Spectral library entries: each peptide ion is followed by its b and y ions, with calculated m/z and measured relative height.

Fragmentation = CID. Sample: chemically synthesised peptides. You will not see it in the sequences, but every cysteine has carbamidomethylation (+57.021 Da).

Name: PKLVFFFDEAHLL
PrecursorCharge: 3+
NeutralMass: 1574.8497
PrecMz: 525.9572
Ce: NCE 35
x: [219.66, 226.15, 245.19, 293.19, 339.24, 349.18, 366.73, 382.24, 422.71, 438.31, 440.26, 453.28, 496.25, 497.77, 562.29, 569.78, 582.32, 585.38, 619.32, 666.34, 675.86, 697.35, 722.88, 732.44, 739.91, 844.42, 879.51, 991.49, 994.54]
i: [1.00, 3.00, 5.00, 2.00, 2.00, 9.00, 17.00, 5.00, 52.98, 12.00, 23.00, 26.00, 23.00, 34.01, 9.00, 8.00, 32.01, 29.00, 2.00, 18.01, 3.00, 100.00, 15.00, 62.01, 3.00, 47.00, 7.00, 4.00, 2.00]
ion: ["b4^2+", "b2", "y2", "b5^2+", "b3", "y6^2+", "b6^2+", "y3", "y7^2+", "b4", "b7^2+", "y4", "y8^2+", "b8^2+", "b9^2+", "y9^2+", "y5", "b5", "y10^2+", "b11^2+", "y11^2+", "y6", "b12^2+", "b6", "y12^2+", "y7", "b7", "y8", "b8"]

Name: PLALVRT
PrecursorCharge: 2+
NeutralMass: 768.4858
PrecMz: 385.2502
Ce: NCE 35
x: [211.14, 276.17, 282.18, 325.72, 336.72, 375.24, 395.27, 488.32, 494.33, 559.36, 650.43, 672.44]
i: [31.01, 3.00, 15.00, 17.00, 1.00, 16.00, 4.00, 17.00, 1.00, 100.00, 1.00, 12.00]
ion: ["b2", "y2", "b3", "b6^2+", "y6^2+", "y3", "b4", "y4", "b5", "y5", "b6", "y6"]

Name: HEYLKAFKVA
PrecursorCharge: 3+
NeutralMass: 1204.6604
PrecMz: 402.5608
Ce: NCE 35
x: [189.12, 232.65, 267.11, 268.17, 317.22, 332.21, 336.18, 371.70, 388.76, 430.17, 445.23, 464.29, 470.29, 509.28, 534.81, 535.32, 543.26, 558.81, 663.42, 671.35, 889.46]
i: [16.37, 1.82, 34.55, 32.75, 18.18, 21.83, 7.28, 40.01, 3.64, 45.47, 9.09, 49.11, 25.47, 100.00, 18.18, 96.36, 96.36, 49.11, 9.09, 23.65, 5.46]
ion: ["y2", "y4^2+", "b2", "y5^2+", "y3", "y6^2+", "b5^2+", "b6^2+", "y7^2+", "b3", "b7^2+", "y4", "y8^2+", "b8^2+", "y9^2+", "y5", "b4", "b9^2+", "y6", "b5", "b7"]

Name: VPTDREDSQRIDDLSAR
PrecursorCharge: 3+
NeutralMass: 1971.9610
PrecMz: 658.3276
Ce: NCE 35
x: [413.20, 446.27, 537.29, 561.30, 569.30, 580.80, 592.79, 638.32, 676.33, 698.35, 702.84, 706.84, 764.36, 780.89, 789.41, 813.37, 820.90, 864.41, 900.41]
i: [1.00, 43.99, 2.00, 17.00, 1.00, 100.00, 3.00, 7.00, 6.00, 8.00, 3.00, 31.01, 40.99, 3.00, 8.00, 45.00, 4.00, 3.00, 12.00]
ion: ["b4", "y4", "y9^2+", "y5", "b5", "y10^2+", "b10^2+", "y11^2+", "y6", "b6", "y12^2+", "b12^2+", "b13^2+", "y13^2+", "y7", "b7", "b14^2+", "b15^2+", "b8"]

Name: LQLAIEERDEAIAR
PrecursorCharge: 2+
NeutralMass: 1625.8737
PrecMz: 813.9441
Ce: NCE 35
x: [242.15, 246.16, 355.23, 359.24, 415.73, 426.27, 430.28, 480.25, 539.36, 544.77, 559.32, 599.31, 601.31, 634.83, 636.83, 668.40, 674.35, 693.37, 726.89, 757.40, 797.44, 830.45, 953.54, 959.49, 1068.57, 1088.53, 1197.61, 1201.62, 1268.65, 1272.65, 1381.73, 1385.74, 1452.77]
i: [6.00, 2.00, 8.00, 2.00, 8.00, 5.00, 32.01, 21.00, 2.00, 2.00, 85.01, 1.00, 4.00, 3.00, 7.00, 4.00, 21.00, 13.00, 1.00, 5.00, 6.00, 9.00, 9.00, 11.00, 100.00, 3.00, 33.01, 2.00, 13.00, 1.00, 13.00, 1.00, 27.00]
ion: ["b2", "y2", "b3", "y3", "y7^2+", "b4", "y4", "y8^2+", "b5", "y9^2+", "y5", "b10^2+", "y10^2+", "b11^2+", "y11^2+", "b6", "y6", "y12^2+", "b13^2+", "y13^2+", "b7", "y7", "b8", "y8", "b9", "y9", "b10", "y10", "b11", "y11", "b12", "y12", "b13"]

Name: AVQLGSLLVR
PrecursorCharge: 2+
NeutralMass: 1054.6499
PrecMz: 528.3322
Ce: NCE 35
x: [171.11, 175.12, 274.19, 299.17, 387.27, 412.26, 443.28, 469.28, 492.81, 500.36, 556.31, 587.39, 644.41, 669.39, 757.49, 782.48, 881.55, 885.55]
i: [6.00, 8.00, 27.00, 39.99, 20.00, 50.98, 72.02, 17.00, 1.00, 10.00, 8.00, 22.00, 100.00, 10.00, 42.99, 29.00, 18.99, 16.00]
ion: ["b2", "y1", "y2", "b3", "y3", "b4", "y8^2+", "b5", "y9^2+", "y4", "b6", "y5", "y6", "b7", "y7", "b8", "b9", "y8"]

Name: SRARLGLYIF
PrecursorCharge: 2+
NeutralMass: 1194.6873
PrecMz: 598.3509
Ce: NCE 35
x: [244.14, 279.17, 321.20, 377.74, 442.23, 459.27, 471.28, 476.78, 515.81, 555.32, 754.47, 881.52, 917.53, 952.56, 1030.62]
i: [5.26, 10.53, 3.51, 10.53, 8.77, 100.00, 7.02, 1.75, 94.73, 7.02, 1.75, 3.51, 8.77, 28.08, 1.75]
ion: ["b2", "y2", "b6^2+", "b7^2+", "y3", "b8^2+", "b4", "y8^2+", "b9^2+", "y4", "b7", "y7", "b8", "y8", "b9"]

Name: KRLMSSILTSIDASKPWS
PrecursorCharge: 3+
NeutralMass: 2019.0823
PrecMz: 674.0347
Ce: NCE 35
x: [285.20, 292.13, 389.18, 398.29, 408.74, 452.23, 465.28, 495.75, 515.81, 517.28, 529.33, 546.27, 559.32, 602.81, 604.31, 616.36, 659.36, 702.87, 703.39, 708.90, 746.39, 752.41, 790.37, 811.91, 816.48, 864.99, 868.45, 903.46, 929.56, 946.50, 958.03, 990.49, 1030.61, 1091.54, 1117.64, 1204.62]
i: [2.00, 1.00, 25.00, 2.00, 4.00, 4.00, 12.00, 1.00, 18.01, 24.00, 4.00, 4.00, 27.00, 9.00, 25.00, 77.98, 4.00, 3.00, 5.00, 30.00, 2.00, 37.99, 77.98, 2.00, 100.00, 7.00, 2.00, 18.01, 11.00, 10.00, 33.01, 14.00, 3.00, 9.00, 2.00, 1.00]
ion: ["b2", "y2", "y3", "b3", "b7^2+", "y8^2+", "b8^2+", "y9^2+", "b9^2+", "y4", "b4", "y10^2+", "b10^2+", "y11^2+", "y5", "b5", "y12^2+", "y13^2+", "b6", "b13^2+", "y14^2+", "b14^2+", "y7", "y15^2+", "b7", "b16^2+", "y16^2+", "y8", "b8", "y17^2+", "b17^2+", "y9", "b9", "y10", "b10", "y11"]